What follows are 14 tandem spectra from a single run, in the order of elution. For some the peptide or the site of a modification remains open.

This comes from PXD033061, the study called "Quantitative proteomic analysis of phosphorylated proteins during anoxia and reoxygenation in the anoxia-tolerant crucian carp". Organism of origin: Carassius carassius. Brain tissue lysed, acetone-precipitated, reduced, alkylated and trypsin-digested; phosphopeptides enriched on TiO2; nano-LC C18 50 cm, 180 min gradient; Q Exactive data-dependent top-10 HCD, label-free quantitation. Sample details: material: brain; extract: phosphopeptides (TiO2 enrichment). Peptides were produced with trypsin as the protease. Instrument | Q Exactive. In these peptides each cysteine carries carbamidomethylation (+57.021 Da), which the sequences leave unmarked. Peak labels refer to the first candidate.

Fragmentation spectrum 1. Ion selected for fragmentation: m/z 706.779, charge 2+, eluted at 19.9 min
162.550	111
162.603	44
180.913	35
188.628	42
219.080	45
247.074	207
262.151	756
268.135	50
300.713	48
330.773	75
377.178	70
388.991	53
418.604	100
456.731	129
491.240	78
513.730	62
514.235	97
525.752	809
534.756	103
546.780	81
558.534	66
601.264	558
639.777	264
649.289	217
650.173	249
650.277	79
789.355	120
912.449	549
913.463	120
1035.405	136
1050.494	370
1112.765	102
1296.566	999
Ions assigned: 262.15 y2 +SR | 377.18 y3 +D | 514.24 y4 +H | 601.26 y5 +S | 912.45 y8 +PTL | 456.73 y8++ | 247.07 b2 +MD | 491.24 y9-H3PO4++ | 534.76 y10-H3PO4++ | 219.08 a2
ID: MDSS(+79.97)PTLSHDSR
Confidence: 95%
Modifications: phosphorylation on S4 | Elemental formula: C52H86N17O25PS | Theoretical neutral mass: 1411.5439 Da | Backbone bonds with an ion: 6 of 11

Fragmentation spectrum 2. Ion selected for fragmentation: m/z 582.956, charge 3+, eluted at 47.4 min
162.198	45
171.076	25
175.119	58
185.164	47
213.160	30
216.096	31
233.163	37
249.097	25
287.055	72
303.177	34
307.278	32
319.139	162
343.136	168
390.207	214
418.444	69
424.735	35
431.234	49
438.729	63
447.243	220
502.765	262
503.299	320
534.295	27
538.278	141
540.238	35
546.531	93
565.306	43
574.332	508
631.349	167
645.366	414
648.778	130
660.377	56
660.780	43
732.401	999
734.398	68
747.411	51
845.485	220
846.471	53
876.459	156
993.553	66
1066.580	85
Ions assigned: 175.12 y1 +R | 303.18 y2 +Q | 390.21 y3 +S | 503.30 y4 +L | 574.33 y5 +A | 645.37 y6 +A | 213.16 b2 +VL | 565.31 b5 +QHS | 660.38 b6-H2O | 747.41 b7-H3PO4 | 876.46 b8-H3PO4 | 438.73 b8-H3PO4++ | 502.77 b9-H3PO4++ | 538.28 b10-H3PO4++ | 185.16 a2 | 216.10 internal SQ
ID: VLQHSIS(+79.97)EQAALSQR
Confidence: 90%
Alternatives: VLQHS(+79.97)ISEQAALSQR (10%)
Modifications: phosphorylation on S7 | Elemental formula: C70H120N23O27P | Theoretical neutral mass: 1745.8462 Da | Backbone bonds with an ion: 8 of 14

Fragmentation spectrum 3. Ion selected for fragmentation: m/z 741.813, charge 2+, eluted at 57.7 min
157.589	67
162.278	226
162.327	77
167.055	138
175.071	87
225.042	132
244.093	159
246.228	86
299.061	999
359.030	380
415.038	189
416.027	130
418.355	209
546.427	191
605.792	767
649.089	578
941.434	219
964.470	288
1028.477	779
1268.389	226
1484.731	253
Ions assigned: 941.43 y8 | 1028.48 y9 +S | 175.07 b2 +SS | 964.47 y9-CH4SO | 605.79 y11-H3PO4++ | 244.09 b3-H3PO4
ID: SSS(+79.97)ISGAM(+15.99)YNLEK
Confidence: 85%
Modifications: phosphorylation on S3 and oxidation on M8 | Elemental formula: C58H96N15O26PS | Theoretical neutral mass: 1481.6109 Da | Backbone bonds with an ion: 3 of 12

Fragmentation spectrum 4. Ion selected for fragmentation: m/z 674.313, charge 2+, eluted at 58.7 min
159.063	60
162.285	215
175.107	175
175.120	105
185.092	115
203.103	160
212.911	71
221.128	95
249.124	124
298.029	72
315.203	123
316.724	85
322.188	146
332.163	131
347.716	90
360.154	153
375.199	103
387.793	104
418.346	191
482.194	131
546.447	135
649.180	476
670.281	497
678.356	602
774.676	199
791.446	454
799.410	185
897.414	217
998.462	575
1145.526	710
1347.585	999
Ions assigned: 315.20 y3 +PAK | 482.19 y4 +S(+79.97) | 670.28 y6 +ST | 897.41 y8 +NL | 998.46 y9 +T | 1145.53 y10 +F | 203.10 b2 +TT | 678.36 b6 | 185.09 b2-H2O | 332.16 b3-H2O | 175.11 a2 | 221.13 internal TF-CO | 249.12 internal TF
ID: TTFTNLSTS(+79.97)PAK
Confidence: 90%
Alternatives: TTFTNLS(+79.97)TSPAK (5%)
Modifications: phosphorylation on S9 | Elemental formula: C55H91N14O23P | Theoretical neutral mass: 1346.6119 Da | Backbone bonds with an ion: 6 of 11
Another precursor seems to contribute: IAHVEQIPFDASSLHNNK, 3+, precursor 674.01. Ions: 322.19 b3 | 375.20 y3 | 791.45 b7 | 799.41 y7

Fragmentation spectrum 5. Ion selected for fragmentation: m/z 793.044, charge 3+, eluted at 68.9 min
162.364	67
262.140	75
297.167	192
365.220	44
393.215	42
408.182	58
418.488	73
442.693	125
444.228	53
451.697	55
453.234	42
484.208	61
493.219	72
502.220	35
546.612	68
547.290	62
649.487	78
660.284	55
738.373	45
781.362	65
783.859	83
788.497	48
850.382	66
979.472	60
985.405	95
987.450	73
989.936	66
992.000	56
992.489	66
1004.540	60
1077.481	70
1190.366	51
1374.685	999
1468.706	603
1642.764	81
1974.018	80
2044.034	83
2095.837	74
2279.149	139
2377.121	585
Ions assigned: 262.14 y2 +DK | 547.29 y4 +WV | 1004.54 y9 | 1374.69 y13 | 738.37 y14++ +T | 992.00 y19++ | 408.18 b7++ | 451.70 b8++ +S | 502.22 b9++ +T | 297.17 b3-H3PO4 | 660.28 b6-H2O | 442.69 b8-H2O++ | 453.23 b9-H3PO4++ | 493.22 b9-H2O++ | 850.38 b17-H2O++ | 2377.12 precursor
ID: RAS(+79.97)PVSHSTPGSEGSSLLWVDK
Confidence: 90%
Modifications: phosphorylation on S3 | Elemental formula: C99H158N29O37P | Theoretical neutral mass: 2376.1111 Da | Backbone bonds with an ion: 7 of 21

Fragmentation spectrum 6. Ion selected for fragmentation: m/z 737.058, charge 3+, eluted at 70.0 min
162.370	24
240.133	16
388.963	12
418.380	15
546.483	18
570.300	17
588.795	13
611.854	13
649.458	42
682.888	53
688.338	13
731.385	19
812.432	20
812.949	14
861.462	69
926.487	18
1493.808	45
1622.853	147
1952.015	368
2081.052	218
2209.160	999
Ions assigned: 570.30 y5 | 611.85 y11++ | 682.89 y13++ +AA | 1493.81 y14 +E | 1622.85 y15 +E | 861.46 y16++ +V | 1952.02 y18 +TE | 2081.05 y19 +E | 240.13 b2-H2O | 731.39 precursor-NH3+++ | 2209.16 precursor
ID: KETEVEEAAAIIAQRPSNPR
Confidence: 90%
Modifications: none | Elemental formula: C93H157N29O33 | Theoretical neutral mass: 2208.1499 Da | Backbone bonds with an ion: 8 of 19

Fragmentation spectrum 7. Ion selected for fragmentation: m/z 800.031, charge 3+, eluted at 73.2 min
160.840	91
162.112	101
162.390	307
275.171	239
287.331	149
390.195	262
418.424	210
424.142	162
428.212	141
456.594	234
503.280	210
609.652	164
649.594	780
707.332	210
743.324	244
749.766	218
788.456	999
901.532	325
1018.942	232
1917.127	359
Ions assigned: 275.17 y2 +QK | 390.20 y3 +D | 503.28 y4 +L | 788.46 y7 +TAI | 901.53 y8 +I | 743.32 b7
ID: DSTHSSKS(+79.97)TEGDGQITAILDQK
Confidence: 25%
Alternatives: DSTHSSKST(+79.97)EGDGQITAILDQK (15%); DSTHS(+79.97)SKSTEGDGQITAILDQK (15%); DSTHSS(+79.97)KSTEGDGQITAILDQK (15%)

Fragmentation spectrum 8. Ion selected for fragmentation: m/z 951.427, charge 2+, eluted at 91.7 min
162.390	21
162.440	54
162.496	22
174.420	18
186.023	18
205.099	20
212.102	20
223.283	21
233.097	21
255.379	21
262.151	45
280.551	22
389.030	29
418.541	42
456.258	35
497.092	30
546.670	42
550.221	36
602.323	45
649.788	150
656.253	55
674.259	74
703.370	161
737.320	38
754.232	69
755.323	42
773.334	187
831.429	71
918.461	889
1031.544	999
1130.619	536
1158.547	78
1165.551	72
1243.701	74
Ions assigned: 602.32 y5 | 703.37 y6 +T | 831.43 y7 +Q | 918.46 y8 +S | 1031.54 y9 +I | 1130.62 y10 +V | 1243.70 y11 +L | 674.26 b7-H3PO4 | 754.23 b7-H2O | 773.33 b8-H3PO4
ID: SDSDS(+79.97)SLVISQTGEQLR
Confidence: 30%
Alternatives: S(+79.97)DSDSSLVISQTGEQLR (30%); SDS(+79.97)DSSLVISQTGEQLR (20%); SDSDSS(+79.97)LVISQTGEQLR (5%)

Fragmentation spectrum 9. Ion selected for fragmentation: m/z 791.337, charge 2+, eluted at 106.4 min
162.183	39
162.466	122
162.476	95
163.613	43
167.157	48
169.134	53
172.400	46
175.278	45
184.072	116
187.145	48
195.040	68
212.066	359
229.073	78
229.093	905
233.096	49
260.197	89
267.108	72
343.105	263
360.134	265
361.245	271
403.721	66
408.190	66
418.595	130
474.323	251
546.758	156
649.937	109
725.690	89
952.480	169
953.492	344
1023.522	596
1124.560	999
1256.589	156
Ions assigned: 260.20 y2 +IK | 361.25 y3 +T | 229.09 b2 +NN | 360.13 b3 +M | 952.48 y8-H3PO4 | 1023.52 y9-H3PO4 | 1124.56 y10-H3PO4 | 212.07 b2-NH3 | 343.11 b3-NH3 | 233.10 internal MT
ID: NNMTAS(+79.97)MYDLTIK
Confidence: 99%
Modifications: phosphorylation on S6 | Elemental formula: C63H105N16O25PS2 | Theoretical neutral mass: 1580.6616 Da | Backbone bonds with an ion: 4 of 12

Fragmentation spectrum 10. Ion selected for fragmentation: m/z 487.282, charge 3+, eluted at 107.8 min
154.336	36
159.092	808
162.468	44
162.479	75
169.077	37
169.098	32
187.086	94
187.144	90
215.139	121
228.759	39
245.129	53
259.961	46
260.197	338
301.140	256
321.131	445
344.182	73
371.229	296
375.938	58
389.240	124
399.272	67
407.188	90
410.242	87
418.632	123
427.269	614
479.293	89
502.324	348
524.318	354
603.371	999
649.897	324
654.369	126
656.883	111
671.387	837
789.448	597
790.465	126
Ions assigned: 260.20 y2 +LK | 389.24 y3 +E | 502.32 y4 +I | 603.37 y5 +T | 789.45 y6 +W | 427.27 b4 | 524.32 b5 +P | 671.39 b6 +F | 371.23 y3-H2O | 410.24 b4-NH3 | 399.27 a4 | 169.10 internal AP | 187.14 internal TI-CO | 215.14 internal TI | 245.13 internal PF | 344.18 internal TIE | 159.09 imm(W)
ID: KLNAPFWTIELK
Confidence: 99%
Modifications: none | Elemental formula: C71H110N16O17 | Theoretical neutral mass: 1458.8235 Da | Backbone bonds with an ion: 7 of 11

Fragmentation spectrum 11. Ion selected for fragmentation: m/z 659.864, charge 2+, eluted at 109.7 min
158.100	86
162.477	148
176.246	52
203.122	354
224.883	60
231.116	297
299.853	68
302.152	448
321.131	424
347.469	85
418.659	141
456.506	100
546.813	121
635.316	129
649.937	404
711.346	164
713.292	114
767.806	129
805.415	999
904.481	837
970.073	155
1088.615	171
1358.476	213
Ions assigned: 635.32 y5 | 805.42 y7 +GL | 904.48 y8 +V | 1088.62 y10 +AI | 231.12 b2 +MV | 302.15 b3 +A | 203.12 a2
ID: MVAIVGLSQWSK
Confidence: 90%
Modifications: none | Elemental formula: C60H99N15O16S | Theoretical neutral mass: 1317.7115 Da | Backbone bonds with an ion: 5 of 11

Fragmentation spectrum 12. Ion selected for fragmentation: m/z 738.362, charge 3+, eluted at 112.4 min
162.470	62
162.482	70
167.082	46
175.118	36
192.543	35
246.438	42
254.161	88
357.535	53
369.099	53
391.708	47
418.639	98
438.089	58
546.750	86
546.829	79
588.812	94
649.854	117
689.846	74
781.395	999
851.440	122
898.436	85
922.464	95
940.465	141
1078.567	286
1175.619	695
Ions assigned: 175.12 y1 +R | 781.40 y7 | 1078.57 y10 +PSL | 1175.62 y11 +P | 254.16 b2 +RP
ID: RPSVSLGSSS(+79.97)PPSLPAFAGYR
Confidence: 40%
Alternatives: RPS(+79.97)VSLGSSSPPSLPAFAGYR (15%); RPSVS(+79.97)LGSSSPPSLPAFAGYR (15%); RPSVSLGS(+79.97)SSPPSLPAFAGYR (10%)

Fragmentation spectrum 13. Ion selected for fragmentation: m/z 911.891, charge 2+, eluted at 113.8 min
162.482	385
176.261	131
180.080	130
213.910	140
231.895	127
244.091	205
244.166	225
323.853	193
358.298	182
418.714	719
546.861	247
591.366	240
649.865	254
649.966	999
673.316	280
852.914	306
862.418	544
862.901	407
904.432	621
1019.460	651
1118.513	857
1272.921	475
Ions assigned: 244.17 y2 +PK | 904.43 y8 | 1019.46 y9 +D | 1118.51 y10 +V | 244.09 b3-H3PO4 | 862.90 precursor-H3PO4++
ID: S(+79.97)SSLSYVDGCVGTWPK
Confidence: 30%
Alternatives: SSS(+79.97)LSYVDGCVGTWPK (25%); SSSLS(+79.97)YVDGCVGTWPK (15%); SS(+79.97)SLSYVDGCVGTWPK (10%)

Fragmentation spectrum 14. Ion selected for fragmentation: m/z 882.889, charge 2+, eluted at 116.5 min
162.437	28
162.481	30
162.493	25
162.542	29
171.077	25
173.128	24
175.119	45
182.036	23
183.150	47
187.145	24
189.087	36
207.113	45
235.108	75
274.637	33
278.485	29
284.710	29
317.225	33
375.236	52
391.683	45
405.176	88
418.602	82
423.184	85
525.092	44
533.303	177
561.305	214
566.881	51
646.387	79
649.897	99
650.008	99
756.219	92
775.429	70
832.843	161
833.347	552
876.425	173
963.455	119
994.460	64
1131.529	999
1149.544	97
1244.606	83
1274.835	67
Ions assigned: 175.12 y1 +R | 375.24 y3 +LS | 533.30 y5 +GT | 646.39 y6 +I | 775.43 y7 +E | 189.09 b2 +TS | 423.18 b4 +FS | 1131.53 y11-H3PO4 | 1244.61 y12-H3PO4 | 171.08 b2-H2O | 405.18 b4-H2O | 207.11 internal SF-CO | 235.11 internal SF
ID: TSFSIGS(+79.97)DDEIGTLSR
Confidence: 99%
Modifications: phosphorylation on S7 | Elemental formula: C70H114N19O32P | Theoretical neutral mass: 1763.7615 Da | Backbone bonds with an ion: 7 of 15